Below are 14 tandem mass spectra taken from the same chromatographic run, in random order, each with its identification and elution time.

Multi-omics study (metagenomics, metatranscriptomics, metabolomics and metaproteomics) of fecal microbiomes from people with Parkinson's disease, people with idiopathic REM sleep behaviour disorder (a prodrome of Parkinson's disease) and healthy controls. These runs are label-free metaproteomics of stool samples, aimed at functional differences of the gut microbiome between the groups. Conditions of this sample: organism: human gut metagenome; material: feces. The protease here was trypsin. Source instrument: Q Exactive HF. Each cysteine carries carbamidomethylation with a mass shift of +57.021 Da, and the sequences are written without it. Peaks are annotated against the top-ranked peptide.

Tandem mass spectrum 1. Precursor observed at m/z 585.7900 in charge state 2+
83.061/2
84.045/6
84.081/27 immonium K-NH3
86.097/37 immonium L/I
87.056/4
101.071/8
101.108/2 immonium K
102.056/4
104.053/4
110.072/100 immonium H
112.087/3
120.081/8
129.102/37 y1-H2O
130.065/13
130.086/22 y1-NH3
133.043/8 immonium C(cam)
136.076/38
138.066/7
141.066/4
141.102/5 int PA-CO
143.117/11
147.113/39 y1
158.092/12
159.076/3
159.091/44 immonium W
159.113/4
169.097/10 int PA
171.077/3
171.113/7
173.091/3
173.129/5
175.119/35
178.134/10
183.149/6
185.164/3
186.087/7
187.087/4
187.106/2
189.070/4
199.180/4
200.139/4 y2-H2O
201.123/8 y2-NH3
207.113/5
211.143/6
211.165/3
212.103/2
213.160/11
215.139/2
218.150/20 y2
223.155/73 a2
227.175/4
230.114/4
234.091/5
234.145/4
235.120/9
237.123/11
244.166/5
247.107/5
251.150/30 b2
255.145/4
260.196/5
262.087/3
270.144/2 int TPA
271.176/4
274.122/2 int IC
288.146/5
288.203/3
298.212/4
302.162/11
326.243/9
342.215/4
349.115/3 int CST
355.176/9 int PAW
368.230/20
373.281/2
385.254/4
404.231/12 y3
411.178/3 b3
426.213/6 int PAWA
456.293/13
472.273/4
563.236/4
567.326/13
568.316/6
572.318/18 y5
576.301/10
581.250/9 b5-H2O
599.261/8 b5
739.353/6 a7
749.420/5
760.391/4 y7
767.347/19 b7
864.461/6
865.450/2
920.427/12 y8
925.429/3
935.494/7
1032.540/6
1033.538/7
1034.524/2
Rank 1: HICSTPAWAK (prob. 0.99)
Retention time: 40.1 min

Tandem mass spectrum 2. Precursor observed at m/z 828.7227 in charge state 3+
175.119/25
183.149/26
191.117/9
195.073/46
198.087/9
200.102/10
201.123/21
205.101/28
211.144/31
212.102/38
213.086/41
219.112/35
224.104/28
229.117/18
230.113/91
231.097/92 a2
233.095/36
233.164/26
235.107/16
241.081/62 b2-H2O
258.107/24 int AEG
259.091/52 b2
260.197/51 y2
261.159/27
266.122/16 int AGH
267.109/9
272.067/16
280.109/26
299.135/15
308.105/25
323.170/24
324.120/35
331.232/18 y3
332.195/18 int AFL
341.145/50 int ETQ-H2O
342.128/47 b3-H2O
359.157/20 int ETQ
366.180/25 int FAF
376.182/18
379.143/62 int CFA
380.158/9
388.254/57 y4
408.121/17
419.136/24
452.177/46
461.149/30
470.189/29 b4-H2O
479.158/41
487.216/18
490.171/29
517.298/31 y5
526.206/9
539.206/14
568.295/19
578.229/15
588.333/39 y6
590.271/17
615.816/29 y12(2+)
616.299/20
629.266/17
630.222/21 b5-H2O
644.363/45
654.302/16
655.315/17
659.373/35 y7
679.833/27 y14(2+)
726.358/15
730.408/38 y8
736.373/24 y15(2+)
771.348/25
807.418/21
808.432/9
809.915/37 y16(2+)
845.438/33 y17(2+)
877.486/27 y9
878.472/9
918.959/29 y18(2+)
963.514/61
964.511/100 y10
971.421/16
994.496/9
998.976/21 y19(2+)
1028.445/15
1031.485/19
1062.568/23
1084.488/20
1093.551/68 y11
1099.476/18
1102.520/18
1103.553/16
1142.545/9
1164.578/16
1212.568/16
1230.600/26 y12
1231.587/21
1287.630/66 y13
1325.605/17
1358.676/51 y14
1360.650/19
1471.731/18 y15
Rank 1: EETQCFAFLAGHESFAAAEGAIK (prob. 0.99)
Retention time: 105.4 min

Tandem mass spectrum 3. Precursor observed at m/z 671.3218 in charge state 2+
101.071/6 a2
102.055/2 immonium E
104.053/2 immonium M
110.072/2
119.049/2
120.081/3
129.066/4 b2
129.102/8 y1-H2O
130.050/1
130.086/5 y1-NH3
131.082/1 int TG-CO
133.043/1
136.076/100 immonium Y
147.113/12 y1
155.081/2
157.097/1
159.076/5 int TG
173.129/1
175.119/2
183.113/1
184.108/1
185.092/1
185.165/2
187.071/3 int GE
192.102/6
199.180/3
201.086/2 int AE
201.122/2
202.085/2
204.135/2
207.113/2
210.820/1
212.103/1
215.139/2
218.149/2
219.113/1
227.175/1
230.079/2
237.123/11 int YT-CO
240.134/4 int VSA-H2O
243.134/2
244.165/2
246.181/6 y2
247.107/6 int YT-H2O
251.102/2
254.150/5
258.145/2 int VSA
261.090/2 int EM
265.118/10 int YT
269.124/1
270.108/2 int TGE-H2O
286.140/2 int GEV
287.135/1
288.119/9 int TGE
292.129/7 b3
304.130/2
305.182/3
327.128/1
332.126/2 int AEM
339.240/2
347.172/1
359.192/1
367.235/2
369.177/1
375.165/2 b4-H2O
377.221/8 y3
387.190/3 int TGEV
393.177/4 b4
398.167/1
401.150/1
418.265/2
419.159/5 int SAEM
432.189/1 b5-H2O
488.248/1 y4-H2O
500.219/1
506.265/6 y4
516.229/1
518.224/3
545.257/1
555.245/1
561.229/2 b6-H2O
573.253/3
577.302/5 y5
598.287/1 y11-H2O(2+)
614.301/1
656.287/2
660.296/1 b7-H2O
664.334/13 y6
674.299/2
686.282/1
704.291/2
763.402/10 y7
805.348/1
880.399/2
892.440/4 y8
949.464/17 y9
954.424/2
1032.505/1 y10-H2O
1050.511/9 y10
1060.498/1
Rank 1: GAYTGEVSAEMVK (prob. 0.99)
Retention time: 55.9 min

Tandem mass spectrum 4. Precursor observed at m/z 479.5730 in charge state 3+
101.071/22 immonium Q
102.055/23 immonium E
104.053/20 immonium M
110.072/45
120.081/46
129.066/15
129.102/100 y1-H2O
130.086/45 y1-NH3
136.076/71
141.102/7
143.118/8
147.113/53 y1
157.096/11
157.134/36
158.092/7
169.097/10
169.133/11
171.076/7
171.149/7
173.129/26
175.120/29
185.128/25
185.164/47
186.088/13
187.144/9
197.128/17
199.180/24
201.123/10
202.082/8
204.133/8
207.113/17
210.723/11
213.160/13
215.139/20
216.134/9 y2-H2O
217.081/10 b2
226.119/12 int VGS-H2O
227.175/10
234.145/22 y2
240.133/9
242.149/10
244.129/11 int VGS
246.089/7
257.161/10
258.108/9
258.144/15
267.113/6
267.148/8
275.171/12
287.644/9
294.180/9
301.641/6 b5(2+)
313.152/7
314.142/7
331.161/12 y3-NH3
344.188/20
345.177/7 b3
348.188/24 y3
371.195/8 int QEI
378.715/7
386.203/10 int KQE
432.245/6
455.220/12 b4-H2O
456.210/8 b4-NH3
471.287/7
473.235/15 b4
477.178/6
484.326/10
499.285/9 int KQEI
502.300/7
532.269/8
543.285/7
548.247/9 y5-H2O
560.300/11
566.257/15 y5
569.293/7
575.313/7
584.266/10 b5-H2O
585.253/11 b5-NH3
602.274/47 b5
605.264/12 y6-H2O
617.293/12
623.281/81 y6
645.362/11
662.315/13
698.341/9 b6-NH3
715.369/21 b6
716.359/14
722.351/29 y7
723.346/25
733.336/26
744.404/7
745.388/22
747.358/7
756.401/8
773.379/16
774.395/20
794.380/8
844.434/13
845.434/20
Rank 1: TDKQEIVGSMNSK (prob. 0.99)
Retention time: 32.7 min

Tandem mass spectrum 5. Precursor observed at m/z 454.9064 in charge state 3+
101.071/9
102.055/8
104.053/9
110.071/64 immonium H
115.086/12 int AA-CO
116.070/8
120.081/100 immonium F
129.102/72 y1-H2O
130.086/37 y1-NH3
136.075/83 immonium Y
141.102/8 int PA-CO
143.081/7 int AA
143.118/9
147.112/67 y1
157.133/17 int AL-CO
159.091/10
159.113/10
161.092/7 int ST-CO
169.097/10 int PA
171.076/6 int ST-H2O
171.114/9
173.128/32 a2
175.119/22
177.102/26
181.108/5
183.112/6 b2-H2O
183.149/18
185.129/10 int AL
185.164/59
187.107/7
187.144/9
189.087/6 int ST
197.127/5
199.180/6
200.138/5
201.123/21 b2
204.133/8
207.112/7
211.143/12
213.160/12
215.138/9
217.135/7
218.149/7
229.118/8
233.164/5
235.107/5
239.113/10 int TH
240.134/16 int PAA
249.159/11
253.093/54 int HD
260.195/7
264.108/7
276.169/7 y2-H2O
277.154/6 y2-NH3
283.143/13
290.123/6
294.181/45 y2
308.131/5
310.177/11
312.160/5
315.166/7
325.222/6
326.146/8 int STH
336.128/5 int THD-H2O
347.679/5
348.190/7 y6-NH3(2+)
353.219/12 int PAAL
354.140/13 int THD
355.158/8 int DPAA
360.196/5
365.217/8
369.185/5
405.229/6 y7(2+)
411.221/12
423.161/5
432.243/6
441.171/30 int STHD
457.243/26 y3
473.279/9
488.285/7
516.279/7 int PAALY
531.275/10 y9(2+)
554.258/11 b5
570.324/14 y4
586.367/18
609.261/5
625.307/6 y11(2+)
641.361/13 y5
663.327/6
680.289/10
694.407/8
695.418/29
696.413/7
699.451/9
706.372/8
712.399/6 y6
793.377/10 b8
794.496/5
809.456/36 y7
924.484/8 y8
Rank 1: ISTHDPAALYFK (prob. 0.99)
Retention time: 67.1 min

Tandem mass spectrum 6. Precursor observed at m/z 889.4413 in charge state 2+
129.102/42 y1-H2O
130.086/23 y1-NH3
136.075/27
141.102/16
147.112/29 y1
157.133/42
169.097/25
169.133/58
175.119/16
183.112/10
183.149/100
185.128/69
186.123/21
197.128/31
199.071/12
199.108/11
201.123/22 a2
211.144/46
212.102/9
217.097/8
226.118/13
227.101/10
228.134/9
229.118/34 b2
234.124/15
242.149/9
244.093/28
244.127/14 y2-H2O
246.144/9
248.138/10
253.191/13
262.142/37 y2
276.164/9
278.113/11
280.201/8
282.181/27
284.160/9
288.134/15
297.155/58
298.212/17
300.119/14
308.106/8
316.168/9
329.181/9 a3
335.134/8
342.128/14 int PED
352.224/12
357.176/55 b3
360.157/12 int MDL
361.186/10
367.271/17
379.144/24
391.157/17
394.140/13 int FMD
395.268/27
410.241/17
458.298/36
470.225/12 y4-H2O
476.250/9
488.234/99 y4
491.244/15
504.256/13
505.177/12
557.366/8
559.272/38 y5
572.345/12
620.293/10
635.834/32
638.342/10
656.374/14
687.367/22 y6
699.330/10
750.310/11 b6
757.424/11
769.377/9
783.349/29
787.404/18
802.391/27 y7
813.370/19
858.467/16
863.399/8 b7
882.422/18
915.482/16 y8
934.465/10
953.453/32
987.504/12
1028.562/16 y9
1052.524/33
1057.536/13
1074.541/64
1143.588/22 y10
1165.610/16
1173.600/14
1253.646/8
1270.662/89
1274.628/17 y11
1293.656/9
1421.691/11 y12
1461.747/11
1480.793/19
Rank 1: LDQFMDLIDKAPEDK (prob. 0.99)
Retention time: 93.3 min

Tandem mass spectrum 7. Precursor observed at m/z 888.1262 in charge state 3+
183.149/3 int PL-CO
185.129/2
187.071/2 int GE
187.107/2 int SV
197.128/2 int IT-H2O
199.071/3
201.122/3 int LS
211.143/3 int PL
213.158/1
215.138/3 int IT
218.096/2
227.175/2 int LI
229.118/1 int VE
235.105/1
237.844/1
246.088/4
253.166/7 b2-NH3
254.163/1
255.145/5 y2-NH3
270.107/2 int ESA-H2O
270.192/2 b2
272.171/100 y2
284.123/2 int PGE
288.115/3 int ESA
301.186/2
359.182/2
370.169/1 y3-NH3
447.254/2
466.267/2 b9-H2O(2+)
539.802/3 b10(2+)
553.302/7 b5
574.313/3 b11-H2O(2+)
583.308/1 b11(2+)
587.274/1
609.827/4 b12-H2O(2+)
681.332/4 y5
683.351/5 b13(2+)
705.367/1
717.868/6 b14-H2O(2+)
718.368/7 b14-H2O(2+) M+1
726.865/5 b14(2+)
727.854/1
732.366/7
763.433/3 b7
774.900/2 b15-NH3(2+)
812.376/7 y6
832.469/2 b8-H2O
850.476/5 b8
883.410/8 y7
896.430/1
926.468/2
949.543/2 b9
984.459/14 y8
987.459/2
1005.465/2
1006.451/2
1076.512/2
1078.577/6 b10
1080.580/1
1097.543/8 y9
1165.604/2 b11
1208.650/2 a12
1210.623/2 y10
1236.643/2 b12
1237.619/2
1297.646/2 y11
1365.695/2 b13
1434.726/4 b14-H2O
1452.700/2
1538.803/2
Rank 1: IRPGEPLSVESAESLITAMFFDPR (prob. 0.99)
Retention time: 130.8 min

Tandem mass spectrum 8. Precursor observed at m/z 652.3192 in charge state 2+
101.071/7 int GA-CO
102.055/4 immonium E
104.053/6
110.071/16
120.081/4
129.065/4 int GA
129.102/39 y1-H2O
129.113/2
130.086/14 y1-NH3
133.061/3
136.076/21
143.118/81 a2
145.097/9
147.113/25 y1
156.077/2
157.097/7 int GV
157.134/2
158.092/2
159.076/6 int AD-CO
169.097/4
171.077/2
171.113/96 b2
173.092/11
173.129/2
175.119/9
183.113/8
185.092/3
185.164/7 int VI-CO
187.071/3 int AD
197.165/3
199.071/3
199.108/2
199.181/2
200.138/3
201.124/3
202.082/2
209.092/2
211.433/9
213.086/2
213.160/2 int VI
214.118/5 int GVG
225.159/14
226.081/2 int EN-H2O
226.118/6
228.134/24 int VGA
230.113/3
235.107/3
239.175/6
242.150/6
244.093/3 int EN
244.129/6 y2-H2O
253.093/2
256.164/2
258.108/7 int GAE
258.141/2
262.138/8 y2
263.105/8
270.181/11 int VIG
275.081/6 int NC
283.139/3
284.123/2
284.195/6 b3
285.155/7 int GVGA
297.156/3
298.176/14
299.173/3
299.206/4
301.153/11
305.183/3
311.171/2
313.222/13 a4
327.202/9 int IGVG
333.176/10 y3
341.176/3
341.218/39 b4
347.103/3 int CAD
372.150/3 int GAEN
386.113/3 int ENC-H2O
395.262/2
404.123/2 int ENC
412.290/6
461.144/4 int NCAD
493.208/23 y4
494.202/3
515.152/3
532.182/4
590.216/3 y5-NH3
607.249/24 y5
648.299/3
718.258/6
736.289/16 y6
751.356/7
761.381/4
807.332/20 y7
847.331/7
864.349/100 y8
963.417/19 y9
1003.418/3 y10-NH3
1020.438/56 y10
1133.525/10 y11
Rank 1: AVIGVGAENCADK (prob. 0.99)
Retention time: 39.6 min

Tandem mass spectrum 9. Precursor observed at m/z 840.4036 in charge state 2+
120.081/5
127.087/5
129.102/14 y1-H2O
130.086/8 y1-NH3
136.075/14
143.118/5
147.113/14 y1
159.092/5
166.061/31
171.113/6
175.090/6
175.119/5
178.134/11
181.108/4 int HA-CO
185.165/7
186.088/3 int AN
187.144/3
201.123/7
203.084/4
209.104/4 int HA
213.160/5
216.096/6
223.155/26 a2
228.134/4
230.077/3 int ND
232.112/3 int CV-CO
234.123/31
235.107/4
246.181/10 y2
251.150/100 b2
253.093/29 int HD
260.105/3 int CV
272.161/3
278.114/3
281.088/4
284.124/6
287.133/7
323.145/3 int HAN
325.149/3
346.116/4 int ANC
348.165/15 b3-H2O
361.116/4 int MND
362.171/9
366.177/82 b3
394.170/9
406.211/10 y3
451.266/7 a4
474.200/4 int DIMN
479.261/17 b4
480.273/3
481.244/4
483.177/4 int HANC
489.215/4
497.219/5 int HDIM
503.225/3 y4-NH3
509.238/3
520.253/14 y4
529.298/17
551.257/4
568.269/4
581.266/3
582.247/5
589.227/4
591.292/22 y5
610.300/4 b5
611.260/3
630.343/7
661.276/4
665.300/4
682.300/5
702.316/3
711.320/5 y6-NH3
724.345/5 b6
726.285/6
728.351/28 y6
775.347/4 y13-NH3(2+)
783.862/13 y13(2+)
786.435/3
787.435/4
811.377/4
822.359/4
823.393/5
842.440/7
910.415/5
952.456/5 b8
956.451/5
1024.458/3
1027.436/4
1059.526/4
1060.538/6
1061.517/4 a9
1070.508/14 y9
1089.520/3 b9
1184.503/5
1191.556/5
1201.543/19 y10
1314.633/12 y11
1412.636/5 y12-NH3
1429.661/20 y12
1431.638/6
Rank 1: LHDIMNDIHANCVK (prob. 0.99)
Retention time: 61.1 min

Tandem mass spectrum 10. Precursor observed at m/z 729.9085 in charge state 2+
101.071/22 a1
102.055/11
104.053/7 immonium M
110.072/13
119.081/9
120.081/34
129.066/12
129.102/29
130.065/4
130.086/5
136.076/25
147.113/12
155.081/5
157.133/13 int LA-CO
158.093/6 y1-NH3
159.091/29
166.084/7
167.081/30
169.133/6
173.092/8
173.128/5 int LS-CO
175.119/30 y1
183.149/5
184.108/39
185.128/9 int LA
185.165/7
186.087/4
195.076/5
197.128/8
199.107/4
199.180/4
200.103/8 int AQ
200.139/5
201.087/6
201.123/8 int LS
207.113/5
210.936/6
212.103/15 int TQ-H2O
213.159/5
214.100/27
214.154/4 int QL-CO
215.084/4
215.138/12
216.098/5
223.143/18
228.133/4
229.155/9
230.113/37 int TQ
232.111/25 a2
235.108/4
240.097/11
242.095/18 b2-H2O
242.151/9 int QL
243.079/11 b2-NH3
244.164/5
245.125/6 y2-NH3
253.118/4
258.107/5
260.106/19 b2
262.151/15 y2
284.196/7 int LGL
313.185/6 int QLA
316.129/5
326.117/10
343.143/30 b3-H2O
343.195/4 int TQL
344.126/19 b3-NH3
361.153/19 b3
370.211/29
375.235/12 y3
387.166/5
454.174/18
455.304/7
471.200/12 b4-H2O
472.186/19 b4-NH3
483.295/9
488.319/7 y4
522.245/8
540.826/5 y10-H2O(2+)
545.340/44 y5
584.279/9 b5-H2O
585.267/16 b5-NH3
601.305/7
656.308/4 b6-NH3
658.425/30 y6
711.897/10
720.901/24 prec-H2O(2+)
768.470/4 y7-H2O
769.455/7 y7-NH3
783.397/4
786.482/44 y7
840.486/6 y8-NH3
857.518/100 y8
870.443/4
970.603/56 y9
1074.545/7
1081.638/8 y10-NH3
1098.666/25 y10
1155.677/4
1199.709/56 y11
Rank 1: QMTQLAQLGLLSR (prob. 0.99)
Retention time: 95.5 min

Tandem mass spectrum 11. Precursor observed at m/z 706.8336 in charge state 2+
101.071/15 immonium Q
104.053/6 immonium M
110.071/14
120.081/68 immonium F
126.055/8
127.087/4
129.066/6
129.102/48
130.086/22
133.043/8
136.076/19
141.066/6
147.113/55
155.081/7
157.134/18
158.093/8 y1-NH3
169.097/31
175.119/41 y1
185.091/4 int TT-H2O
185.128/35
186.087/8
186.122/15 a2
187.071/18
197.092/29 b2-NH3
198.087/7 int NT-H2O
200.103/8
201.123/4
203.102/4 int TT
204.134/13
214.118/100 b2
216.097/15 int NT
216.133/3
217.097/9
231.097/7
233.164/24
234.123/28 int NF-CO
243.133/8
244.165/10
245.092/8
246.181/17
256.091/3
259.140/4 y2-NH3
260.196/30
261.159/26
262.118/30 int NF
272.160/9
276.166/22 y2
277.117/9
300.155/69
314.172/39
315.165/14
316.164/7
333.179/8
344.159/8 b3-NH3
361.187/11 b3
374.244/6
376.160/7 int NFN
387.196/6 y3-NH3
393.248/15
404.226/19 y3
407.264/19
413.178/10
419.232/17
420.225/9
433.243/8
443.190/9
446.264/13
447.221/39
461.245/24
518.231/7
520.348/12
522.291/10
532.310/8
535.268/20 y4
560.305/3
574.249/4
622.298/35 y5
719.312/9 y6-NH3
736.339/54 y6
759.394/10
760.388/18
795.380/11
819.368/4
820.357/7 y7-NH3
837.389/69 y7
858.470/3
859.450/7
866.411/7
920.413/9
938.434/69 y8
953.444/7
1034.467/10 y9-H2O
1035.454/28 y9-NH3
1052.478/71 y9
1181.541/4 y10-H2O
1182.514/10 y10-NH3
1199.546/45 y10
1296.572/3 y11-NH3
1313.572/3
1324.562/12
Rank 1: VNFNTTNSMQTR (prob. 0.99)
Retention time: 44.9 min

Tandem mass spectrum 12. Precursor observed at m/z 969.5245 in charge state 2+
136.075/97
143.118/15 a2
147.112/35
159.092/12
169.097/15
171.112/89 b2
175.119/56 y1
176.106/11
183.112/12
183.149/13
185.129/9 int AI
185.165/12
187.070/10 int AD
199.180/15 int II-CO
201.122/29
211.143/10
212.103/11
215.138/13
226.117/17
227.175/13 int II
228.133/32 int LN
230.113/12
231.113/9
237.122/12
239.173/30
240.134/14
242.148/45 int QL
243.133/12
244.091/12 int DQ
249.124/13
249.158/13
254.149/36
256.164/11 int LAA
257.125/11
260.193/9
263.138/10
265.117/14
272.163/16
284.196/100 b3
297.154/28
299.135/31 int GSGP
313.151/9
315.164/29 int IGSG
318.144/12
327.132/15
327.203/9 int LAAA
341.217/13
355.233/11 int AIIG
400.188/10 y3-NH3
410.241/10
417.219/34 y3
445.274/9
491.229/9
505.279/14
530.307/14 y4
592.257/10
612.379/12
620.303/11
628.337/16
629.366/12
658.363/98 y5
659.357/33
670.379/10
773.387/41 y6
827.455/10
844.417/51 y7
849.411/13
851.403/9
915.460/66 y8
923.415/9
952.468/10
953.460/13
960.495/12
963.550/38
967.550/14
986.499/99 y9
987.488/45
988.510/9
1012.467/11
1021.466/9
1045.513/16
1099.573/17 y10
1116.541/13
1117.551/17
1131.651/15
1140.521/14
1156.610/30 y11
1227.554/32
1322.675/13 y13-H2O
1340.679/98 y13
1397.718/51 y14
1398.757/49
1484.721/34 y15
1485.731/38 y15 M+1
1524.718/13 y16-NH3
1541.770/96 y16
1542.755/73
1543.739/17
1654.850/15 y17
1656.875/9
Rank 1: VAIIGSGPSGLAAADQLNQR (prob. 0.99)
Retention time: 83.6 min

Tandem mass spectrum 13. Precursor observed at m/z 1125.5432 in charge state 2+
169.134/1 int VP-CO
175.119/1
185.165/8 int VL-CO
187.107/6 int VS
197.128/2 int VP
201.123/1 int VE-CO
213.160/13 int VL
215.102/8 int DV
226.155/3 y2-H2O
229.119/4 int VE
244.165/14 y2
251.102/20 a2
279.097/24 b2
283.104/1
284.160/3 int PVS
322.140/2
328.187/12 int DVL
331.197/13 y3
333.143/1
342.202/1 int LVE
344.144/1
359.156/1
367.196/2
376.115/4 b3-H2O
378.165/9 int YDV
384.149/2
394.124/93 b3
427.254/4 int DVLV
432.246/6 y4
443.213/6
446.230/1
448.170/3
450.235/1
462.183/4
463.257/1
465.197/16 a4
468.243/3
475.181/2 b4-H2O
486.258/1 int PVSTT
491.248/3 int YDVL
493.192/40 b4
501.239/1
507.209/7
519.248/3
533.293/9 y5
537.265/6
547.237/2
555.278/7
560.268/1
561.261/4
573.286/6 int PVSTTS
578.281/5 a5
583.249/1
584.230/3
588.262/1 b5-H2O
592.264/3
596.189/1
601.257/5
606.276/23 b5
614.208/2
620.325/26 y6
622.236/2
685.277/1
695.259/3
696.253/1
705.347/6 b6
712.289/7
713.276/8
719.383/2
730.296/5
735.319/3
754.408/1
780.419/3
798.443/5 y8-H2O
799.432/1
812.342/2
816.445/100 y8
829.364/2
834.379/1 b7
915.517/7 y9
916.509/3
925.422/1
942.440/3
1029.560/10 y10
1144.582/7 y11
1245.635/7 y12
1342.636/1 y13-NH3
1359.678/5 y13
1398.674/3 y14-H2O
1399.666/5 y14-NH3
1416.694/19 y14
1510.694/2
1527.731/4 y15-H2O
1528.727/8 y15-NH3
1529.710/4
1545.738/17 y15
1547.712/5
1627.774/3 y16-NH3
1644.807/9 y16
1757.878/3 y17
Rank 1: DYDVLVEGNTDNVPVSTTSPK (prob. 0.99)
Retention time: 76.8 min

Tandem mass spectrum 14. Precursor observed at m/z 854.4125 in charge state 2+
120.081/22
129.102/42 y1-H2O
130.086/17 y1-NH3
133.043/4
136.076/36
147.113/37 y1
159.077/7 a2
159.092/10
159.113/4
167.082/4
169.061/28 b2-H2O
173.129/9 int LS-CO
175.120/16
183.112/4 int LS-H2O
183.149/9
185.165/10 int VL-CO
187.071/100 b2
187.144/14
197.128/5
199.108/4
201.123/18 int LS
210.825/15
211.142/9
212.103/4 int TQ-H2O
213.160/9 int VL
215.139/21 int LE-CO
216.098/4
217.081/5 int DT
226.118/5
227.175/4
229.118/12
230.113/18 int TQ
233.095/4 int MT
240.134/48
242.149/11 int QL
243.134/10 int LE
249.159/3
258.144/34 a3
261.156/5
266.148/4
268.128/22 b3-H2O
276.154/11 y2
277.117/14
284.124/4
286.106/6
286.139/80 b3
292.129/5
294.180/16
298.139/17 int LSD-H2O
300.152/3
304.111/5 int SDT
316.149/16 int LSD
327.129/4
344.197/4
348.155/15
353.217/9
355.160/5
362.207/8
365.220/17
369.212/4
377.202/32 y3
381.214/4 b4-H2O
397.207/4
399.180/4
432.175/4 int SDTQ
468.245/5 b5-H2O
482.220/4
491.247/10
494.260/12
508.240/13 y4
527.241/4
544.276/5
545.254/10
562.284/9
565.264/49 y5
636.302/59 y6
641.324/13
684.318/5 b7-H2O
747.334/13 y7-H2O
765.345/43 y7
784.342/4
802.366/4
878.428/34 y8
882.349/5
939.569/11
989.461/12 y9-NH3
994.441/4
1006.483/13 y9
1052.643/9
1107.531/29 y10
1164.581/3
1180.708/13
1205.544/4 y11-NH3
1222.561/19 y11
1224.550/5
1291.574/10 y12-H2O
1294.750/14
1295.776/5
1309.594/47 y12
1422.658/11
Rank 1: EGVLSDTQLEAGMTEK (prob. 0.99)
Retention time: 73.1 min